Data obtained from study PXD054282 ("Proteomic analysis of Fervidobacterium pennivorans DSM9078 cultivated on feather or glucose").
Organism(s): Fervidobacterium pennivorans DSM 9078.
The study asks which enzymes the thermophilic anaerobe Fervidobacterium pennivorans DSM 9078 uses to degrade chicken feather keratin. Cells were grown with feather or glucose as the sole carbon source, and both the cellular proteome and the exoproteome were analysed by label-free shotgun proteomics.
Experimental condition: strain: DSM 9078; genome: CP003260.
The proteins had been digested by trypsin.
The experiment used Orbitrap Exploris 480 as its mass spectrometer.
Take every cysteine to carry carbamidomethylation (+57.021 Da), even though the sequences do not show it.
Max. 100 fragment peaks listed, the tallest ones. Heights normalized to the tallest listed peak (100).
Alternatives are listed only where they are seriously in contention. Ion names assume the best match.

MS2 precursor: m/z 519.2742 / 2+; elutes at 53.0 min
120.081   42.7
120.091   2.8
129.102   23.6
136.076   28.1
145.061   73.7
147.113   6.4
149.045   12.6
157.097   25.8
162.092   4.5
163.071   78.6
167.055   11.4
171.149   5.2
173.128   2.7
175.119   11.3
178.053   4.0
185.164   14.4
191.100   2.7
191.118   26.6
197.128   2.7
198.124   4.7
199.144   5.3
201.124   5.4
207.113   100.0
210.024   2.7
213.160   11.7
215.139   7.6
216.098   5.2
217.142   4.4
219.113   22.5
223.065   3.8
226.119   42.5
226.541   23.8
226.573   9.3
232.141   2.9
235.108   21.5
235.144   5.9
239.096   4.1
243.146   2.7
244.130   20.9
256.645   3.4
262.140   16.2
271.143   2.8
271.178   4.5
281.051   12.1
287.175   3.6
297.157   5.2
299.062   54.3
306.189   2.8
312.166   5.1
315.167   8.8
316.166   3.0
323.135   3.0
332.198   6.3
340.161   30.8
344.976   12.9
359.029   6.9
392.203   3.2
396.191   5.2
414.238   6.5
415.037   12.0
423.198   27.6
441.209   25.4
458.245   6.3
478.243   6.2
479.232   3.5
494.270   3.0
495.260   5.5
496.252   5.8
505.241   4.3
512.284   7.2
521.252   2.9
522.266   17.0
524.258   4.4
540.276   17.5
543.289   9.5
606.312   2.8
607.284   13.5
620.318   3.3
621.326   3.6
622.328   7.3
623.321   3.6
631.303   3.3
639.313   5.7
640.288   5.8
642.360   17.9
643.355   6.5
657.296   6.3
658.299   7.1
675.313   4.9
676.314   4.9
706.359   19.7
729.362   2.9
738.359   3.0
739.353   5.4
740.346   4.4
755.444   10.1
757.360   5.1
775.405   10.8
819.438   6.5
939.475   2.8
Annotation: {"120.081": "imm(F)", "175.119": "y1", "191.118": "a2", "219.113": "b2", "232.141": "y2", "332.198": "b3", "478.243": "y4", "543.289": "y5-CH4SO", "607.284": "y5", "642.360": "y6-CH4SO", "706.359": "y6", "755.444": "y7-CH4SO", "819.438": "y7"}
Top candidate: AFIVEVM[Oxidation]GR
Confidence: 0.90
Modifications: oxidation on M7 | Calculated monoisotopic mass: 1036.5376 Da | Matched intensity: 16% | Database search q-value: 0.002 | From protein: ATP-dependent 6-phosphofructokinase (pfkA, H9UET0) | Protein positions: 164-172 | Neutral mass: 1036.534 Da